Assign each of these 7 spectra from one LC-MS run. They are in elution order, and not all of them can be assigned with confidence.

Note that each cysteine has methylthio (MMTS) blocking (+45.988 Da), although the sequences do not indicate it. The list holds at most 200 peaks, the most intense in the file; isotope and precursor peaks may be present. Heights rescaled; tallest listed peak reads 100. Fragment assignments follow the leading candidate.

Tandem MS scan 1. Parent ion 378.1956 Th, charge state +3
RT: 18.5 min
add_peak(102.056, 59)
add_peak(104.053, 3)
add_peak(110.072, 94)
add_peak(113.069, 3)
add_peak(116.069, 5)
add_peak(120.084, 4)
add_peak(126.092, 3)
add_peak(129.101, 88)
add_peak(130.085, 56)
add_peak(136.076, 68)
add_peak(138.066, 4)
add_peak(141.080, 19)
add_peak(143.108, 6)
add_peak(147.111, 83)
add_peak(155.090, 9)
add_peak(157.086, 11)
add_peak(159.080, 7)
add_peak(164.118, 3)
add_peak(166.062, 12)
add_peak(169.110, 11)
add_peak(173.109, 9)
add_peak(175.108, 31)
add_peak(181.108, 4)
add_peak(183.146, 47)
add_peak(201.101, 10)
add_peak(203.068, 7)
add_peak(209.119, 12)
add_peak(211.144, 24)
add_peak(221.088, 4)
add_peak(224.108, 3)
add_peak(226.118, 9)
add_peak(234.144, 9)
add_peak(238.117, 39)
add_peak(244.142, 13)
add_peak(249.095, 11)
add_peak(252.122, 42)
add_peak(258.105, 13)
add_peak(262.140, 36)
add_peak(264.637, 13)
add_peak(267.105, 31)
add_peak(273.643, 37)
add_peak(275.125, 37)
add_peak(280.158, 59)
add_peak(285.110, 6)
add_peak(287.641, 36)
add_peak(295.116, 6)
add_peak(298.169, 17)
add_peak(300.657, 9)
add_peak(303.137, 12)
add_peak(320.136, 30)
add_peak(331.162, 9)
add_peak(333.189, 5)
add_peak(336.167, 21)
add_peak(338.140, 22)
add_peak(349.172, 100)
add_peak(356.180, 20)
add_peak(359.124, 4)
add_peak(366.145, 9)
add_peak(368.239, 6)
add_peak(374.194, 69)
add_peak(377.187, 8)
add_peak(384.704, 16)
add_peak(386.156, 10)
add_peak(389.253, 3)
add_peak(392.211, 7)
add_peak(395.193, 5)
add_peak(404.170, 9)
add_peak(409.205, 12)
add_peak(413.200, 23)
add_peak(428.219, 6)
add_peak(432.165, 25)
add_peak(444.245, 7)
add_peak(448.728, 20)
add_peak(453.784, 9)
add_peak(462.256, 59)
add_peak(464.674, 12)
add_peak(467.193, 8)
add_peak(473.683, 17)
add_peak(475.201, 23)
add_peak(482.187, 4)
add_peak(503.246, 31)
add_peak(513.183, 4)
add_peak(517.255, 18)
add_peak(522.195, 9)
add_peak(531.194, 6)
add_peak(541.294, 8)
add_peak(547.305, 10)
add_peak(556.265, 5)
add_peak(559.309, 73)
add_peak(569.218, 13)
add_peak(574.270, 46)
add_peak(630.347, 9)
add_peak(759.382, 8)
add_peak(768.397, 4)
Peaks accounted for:
147.111 y1
262.140 y2
349.172 y3
462.256 y4
559.309 y5
280.158 y5++
630.347 y6
759.382 y7
448.728 y8++
517.255 y9++
374.194 b3
252.122 b4++
574.270 b5
287.641 b5++
336.167 b6++
129.101 y1-H2O
130.085 y1-NH3
331.162 y3-H2O
444.245 y4-H2O
541.294 y5-H2O
356.180 b3-H2O
556.265 b5-H2O
203.068 int(SD)
211.144 int(PL)
275.125 int(HH)
386.156 int(HHE-H2O)
404.170 int(HHE)
413.200 int(PLSD)
475.201 int(HHEA)
102.056 Imm-E
110.072 Imm-H
Best candidate: VHHEAPLSDK (prob. 0.99)

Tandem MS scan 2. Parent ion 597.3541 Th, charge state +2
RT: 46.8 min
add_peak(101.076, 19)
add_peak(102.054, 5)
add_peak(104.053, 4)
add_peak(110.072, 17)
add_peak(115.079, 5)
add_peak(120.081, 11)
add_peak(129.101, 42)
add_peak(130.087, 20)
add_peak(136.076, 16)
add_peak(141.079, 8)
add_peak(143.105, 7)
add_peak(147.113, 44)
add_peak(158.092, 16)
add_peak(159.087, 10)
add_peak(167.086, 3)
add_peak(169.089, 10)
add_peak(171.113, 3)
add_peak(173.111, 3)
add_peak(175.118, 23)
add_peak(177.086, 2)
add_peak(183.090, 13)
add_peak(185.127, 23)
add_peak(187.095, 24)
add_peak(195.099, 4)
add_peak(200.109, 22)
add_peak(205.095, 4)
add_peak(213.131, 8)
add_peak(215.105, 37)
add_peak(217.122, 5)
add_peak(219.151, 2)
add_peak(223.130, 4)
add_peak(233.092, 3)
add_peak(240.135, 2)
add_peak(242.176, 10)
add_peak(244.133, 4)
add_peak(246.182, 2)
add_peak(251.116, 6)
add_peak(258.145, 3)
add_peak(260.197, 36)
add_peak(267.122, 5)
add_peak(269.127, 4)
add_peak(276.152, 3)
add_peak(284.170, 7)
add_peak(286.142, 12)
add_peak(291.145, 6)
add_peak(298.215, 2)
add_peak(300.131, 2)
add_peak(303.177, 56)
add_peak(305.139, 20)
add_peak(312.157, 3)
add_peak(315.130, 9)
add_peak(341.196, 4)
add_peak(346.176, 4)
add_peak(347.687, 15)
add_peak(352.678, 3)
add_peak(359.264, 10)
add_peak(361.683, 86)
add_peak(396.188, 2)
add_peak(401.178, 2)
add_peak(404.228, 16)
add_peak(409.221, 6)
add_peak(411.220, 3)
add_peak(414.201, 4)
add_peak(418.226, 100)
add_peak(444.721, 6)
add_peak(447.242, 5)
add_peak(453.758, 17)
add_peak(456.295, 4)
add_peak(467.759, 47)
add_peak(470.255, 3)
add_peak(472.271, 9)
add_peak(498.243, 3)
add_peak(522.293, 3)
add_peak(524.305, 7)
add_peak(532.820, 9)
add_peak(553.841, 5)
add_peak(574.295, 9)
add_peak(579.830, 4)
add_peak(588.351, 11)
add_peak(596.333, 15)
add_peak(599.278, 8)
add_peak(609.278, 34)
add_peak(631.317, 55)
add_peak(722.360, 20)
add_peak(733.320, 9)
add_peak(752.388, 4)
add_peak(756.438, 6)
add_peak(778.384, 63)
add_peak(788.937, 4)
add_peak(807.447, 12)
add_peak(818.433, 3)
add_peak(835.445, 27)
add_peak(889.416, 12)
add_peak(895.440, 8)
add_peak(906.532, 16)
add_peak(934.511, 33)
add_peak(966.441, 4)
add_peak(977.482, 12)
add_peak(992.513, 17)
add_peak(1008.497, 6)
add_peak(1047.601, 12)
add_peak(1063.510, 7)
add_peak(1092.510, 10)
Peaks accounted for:
147.113 y1
260.197 y2
359.264 y3
609.278 b5
305.139 b5++
722.360 b6
361.683 b6++
835.445 b7
418.226 b7++
934.511 b8
467.759 b8++
1047.601 b9
524.305 b9++
129.101 y1-H2O
130.087 y1-NH3
269.127 b2-NH3
352.678 b6-H2O++
409.221 b7-H2O++
102.054 a1
807.447 a7
588.351 prec-H2O++
110.072 Imm-H
Best candidate: ERGEHLLVLK (prob. 0.55) or REGEHLLVLK (prob. 0.25) or another sequence or form (prob. 0.20)
Another precursor seems to contribute: VDAQFGGVDQR/2 at m/z 596.29, with y1 175.118, b2 215.105, b3 286.142, y2 303.177, b4 414.201, y5 574.295, y6 631.317, y7 778.384, y9 977.482, y10 1092.510

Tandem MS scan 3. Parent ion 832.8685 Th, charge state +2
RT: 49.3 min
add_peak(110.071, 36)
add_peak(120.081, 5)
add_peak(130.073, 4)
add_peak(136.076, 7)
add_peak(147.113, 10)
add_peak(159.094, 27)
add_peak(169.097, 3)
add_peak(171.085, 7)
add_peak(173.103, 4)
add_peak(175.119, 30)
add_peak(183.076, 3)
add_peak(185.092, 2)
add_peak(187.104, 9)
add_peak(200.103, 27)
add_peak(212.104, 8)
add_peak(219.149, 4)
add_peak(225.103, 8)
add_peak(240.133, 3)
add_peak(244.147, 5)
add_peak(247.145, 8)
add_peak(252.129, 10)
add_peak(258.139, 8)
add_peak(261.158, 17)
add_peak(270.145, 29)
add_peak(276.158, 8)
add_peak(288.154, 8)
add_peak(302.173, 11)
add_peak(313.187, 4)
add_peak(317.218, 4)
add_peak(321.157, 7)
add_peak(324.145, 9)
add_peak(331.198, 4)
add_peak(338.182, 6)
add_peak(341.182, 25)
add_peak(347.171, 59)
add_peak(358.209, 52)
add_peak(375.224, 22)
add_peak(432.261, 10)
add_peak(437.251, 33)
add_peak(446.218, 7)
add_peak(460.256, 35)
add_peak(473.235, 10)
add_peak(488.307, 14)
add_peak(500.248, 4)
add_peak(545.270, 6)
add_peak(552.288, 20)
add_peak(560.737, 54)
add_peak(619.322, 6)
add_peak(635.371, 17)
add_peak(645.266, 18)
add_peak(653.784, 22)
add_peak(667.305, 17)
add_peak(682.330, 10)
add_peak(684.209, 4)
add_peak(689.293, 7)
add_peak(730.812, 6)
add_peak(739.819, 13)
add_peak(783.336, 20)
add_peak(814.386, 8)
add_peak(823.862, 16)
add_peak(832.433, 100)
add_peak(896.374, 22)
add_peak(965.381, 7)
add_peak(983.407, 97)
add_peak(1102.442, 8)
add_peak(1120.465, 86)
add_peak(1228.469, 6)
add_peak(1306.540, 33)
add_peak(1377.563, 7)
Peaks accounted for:
175.119 y1
338.182 y2
437.251 y3
667.305 y5
896.374 y7
983.407 y8
1120.465 y9
560.737 y9++
1306.540 y10
689.293 y11++
739.819 y12++
783.336 y13++
288.154 b3
545.270 b5
682.330 b6
321.157 y2-NH3
645.266 y10-NH3++
730.812 y12-H2O++
169.097 b2-H2O
270.145 b3-H2O
341.182 b4-H2O
823.862 prec-H2O++
324.145 int(WH)
110.071 Imm-H
136.076 Imm-Y
159.094 Imm-W
Best candidate: VSTAWHSNDDDVYR (prob. 0.99)

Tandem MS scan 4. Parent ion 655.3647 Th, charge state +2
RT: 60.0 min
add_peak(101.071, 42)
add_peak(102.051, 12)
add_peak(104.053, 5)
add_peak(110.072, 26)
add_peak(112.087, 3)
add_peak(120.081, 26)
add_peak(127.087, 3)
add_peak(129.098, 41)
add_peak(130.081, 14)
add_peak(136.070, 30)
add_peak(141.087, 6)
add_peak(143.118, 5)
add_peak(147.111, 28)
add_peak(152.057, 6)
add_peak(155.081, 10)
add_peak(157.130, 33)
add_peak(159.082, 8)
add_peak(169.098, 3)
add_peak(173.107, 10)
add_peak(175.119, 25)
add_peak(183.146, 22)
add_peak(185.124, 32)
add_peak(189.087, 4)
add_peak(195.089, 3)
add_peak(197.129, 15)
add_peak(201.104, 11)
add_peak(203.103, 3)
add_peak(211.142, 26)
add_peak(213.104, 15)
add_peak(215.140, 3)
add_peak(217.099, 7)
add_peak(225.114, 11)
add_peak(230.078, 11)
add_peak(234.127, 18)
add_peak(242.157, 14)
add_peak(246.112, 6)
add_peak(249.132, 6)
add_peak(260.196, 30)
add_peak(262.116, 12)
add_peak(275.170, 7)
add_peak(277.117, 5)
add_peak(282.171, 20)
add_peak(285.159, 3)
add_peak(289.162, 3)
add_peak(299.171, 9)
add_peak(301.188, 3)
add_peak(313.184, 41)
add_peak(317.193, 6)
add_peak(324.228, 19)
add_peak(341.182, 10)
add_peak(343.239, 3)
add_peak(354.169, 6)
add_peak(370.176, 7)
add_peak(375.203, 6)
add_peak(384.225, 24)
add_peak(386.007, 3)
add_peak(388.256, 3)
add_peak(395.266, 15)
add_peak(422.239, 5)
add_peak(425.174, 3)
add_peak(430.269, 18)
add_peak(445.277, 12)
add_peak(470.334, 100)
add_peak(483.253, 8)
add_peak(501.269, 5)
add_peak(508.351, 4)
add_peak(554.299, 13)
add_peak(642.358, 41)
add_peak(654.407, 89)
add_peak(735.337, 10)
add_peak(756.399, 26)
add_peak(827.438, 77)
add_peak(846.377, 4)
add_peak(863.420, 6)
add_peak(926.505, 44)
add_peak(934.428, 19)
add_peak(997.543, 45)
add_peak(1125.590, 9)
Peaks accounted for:
175.119 y1
317.193 y3
642.358 y6
756.399 y7
827.438 y8
926.505 y9
997.543 y10
313.184 b3
384.225 b4
554.299 y11-H2O++
863.420 b9-NH3
299.171 int(QAV)
101.071 Imm-Q
112.087 Imm-R-NH3
Best candidate: ALQAVANPDIAAR (prob. 0.99)

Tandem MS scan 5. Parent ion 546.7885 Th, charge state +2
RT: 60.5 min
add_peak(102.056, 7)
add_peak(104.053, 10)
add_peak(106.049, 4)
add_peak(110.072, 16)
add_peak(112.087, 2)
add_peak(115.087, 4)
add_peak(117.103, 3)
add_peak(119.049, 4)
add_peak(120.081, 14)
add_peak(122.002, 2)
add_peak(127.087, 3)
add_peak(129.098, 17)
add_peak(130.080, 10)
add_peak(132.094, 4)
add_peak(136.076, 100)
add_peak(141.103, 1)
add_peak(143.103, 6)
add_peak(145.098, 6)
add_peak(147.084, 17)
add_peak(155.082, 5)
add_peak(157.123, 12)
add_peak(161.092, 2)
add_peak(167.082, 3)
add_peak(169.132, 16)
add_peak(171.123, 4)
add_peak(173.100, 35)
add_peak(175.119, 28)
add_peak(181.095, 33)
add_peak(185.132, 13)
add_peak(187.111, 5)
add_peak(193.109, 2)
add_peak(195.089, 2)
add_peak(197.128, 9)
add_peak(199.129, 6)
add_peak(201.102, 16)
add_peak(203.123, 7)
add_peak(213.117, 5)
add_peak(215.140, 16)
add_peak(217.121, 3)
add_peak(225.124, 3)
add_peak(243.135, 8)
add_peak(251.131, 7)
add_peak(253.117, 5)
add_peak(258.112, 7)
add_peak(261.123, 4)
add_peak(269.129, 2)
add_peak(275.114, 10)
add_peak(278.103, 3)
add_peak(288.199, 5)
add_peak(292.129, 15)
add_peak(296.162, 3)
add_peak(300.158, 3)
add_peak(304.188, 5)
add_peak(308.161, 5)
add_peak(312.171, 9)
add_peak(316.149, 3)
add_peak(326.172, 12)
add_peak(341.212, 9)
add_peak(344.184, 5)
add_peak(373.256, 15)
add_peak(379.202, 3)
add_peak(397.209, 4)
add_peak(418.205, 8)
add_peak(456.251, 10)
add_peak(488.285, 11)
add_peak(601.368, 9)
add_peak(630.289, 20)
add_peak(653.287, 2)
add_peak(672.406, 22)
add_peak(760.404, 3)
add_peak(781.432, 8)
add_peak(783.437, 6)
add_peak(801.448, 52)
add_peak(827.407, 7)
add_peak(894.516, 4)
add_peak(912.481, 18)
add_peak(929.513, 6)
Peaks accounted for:
175.119 y1
373.256 y3
488.285 y4
601.368 y5
672.406 y6
801.448 y7
929.513 y8
292.129 b2
783.437 y7-H2O
912.481 y8-NH3
456.251 y8-H2O++
300.158 int(ALD)
102.056 Imm-E
112.087 Imm-R-NH3
136.076 Imm-Y
Best candidate: YQEALDVVR (prob. 0.99)

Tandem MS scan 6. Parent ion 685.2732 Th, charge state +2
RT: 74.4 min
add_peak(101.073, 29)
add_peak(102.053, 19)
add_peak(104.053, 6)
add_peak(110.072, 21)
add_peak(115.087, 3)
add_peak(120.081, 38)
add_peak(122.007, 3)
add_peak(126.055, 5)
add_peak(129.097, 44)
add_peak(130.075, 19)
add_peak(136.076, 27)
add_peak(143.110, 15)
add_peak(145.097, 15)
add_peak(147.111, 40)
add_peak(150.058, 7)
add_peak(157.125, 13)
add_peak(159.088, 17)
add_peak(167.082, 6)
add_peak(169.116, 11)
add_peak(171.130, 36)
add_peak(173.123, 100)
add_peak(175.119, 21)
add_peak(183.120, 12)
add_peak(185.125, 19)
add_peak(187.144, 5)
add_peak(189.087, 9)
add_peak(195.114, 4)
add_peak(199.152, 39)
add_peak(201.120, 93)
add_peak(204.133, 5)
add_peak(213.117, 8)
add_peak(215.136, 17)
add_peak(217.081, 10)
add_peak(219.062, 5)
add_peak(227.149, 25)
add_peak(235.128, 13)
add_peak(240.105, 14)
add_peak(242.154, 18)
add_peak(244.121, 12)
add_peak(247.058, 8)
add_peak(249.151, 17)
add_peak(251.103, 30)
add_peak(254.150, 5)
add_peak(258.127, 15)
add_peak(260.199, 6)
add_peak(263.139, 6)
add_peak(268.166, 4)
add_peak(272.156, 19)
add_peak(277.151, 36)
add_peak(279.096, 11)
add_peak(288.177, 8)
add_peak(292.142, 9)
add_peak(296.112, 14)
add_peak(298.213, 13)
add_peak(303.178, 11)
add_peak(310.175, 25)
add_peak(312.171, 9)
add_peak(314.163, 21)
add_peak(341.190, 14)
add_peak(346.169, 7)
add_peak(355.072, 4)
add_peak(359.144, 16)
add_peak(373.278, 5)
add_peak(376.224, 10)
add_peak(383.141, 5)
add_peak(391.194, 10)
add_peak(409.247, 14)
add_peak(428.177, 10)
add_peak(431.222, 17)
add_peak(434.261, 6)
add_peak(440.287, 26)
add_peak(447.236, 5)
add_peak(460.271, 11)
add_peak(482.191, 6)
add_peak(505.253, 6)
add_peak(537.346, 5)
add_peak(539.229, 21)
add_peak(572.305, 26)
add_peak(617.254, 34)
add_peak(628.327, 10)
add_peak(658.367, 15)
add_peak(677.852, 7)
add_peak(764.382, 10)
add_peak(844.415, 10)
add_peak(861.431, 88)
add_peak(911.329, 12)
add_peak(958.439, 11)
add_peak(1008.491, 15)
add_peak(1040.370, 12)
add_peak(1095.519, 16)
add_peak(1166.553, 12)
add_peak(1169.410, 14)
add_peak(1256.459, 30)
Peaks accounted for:
147.111 y1
296.112 y2
482.191 y3
911.329 y7
1040.370 y8
1169.410 y9
1256.459 y10
201.120 b2
102.053 Imm-E
159.088 Imm-W
Best candidate: ISEEDEQGWCK (prob. 0.90)
Another precursor seems to contribute: SLASFPSQDSLSK/2 at m/z 683.85, with b3 272.156, y9 1008.491, y10 1095.519, y11 1166.553

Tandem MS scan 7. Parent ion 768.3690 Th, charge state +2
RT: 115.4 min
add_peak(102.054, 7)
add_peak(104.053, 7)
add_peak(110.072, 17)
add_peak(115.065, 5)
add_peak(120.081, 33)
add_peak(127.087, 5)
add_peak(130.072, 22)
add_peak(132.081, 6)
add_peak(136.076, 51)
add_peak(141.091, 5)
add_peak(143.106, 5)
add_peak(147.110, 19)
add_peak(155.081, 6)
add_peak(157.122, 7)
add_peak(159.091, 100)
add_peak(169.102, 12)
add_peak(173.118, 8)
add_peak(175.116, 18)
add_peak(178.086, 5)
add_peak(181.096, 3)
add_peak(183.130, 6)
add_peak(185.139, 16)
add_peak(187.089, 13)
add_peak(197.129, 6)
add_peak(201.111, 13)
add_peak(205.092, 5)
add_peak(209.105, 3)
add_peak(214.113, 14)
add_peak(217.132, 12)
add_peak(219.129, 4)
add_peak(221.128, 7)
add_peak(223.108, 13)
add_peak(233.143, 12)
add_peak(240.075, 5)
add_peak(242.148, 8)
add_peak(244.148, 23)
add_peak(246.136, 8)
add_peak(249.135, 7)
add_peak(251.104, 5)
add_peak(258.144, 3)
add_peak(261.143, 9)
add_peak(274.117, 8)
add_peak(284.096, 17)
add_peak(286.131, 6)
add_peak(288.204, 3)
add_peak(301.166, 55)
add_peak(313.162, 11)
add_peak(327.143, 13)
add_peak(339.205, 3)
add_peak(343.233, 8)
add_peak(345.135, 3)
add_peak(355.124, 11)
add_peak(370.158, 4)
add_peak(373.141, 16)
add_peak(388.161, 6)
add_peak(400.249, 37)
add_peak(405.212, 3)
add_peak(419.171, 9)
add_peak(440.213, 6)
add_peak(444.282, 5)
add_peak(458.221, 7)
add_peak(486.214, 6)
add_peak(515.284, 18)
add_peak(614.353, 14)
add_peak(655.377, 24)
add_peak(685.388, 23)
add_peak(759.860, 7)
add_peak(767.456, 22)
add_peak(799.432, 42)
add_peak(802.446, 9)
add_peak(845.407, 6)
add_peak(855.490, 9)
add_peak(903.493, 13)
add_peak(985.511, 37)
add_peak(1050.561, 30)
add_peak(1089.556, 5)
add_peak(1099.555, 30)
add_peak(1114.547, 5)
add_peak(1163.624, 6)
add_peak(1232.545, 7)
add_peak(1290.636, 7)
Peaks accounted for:
147.110 y1
515.284 y5
614.353 y6
685.388 y7
799.432 y8
985.511 y9
1099.555 y10
251.104 b2
419.171 b3-H2O
223.108 a2
759.860 prec-NH3++
388.161 int(SWN)
486.214 int(NWNA)
136.076 Imm-Y
159.091 Imm-W
Best candidate: YSWNWNAVDVGPK (prob. 0.99)

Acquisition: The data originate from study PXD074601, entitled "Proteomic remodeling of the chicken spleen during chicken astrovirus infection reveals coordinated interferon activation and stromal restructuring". Material from Gallus gallus was analysed. Recorded for this sample: strain: specific-pathogen-free White Leghorn; material: spleen; time: 4 days post-infection. The digesting enzyme was trypsin. Instrument: Q Exactive.